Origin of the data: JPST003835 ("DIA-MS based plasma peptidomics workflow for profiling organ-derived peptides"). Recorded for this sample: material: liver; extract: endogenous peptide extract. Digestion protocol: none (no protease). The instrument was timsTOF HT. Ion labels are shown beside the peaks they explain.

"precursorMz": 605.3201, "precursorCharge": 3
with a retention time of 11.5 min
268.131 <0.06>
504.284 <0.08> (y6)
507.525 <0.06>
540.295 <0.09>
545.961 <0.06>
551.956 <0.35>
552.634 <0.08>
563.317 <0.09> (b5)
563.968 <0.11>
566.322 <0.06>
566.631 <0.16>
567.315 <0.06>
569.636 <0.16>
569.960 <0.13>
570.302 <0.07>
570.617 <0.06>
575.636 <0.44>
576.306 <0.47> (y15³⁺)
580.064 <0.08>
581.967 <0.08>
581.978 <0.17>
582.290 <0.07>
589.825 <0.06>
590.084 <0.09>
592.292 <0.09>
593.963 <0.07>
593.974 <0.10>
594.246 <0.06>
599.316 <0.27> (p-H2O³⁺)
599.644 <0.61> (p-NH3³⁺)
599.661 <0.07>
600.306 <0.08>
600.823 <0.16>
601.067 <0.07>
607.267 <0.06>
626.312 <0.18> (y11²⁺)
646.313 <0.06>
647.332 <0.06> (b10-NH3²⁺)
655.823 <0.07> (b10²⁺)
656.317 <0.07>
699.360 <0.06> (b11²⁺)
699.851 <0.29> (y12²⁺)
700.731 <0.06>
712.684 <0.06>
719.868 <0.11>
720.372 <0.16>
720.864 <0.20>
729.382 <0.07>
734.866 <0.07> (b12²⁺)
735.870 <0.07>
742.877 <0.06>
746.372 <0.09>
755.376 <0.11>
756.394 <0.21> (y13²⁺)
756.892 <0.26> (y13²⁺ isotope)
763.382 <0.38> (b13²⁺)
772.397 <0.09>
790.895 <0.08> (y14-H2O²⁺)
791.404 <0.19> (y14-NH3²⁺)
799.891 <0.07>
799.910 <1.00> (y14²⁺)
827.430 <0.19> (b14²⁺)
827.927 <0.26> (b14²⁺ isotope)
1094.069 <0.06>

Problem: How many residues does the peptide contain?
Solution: 16 residues.

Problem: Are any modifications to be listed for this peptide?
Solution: No modifications to list.

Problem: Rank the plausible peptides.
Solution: SKSLFHYRQYSAGKAA
ID confidence: confident